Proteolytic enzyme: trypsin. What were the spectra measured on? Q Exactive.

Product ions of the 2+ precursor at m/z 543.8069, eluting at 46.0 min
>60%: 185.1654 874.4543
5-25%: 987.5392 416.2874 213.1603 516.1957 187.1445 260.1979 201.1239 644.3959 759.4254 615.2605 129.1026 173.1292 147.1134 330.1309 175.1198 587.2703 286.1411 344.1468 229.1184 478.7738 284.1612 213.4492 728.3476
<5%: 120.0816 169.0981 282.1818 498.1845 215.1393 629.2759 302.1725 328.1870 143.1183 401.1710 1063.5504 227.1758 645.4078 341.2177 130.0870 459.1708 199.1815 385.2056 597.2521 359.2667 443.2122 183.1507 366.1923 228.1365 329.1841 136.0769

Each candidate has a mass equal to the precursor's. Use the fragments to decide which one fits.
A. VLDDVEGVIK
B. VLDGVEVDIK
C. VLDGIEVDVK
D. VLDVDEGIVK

Candidate A: VLDDVEGVIK. Series b and y, matched ions: 12 for A, 9 for B, 7 for C and 9 for D.

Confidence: 99%
Ion assignments: 129.1026 (y1-H2O+), 130.0870 (y1-NH3+), 147.1134 (y1+), 185.1654 (a2+), 201.1239 (internal LD-CO), 213.1603 (b2+), 229.1184 (internal LD), 260.1979 (y2+), 286.1411 (internal VEG), 328.1870 (b3+), 330.1309 (internal DDV), 344.1468 (internal LDD), 359.2667 (y3+), 401.1710 (internal DVEG), 416.2874 (y4+), 443.2122 (b4+), 459.1708 (internal DDVE), 644.3959 (y6+), 728.3476 (b7+), 759.4254 (y7+), 874.4543 (y8+), 987.5392 (y9+)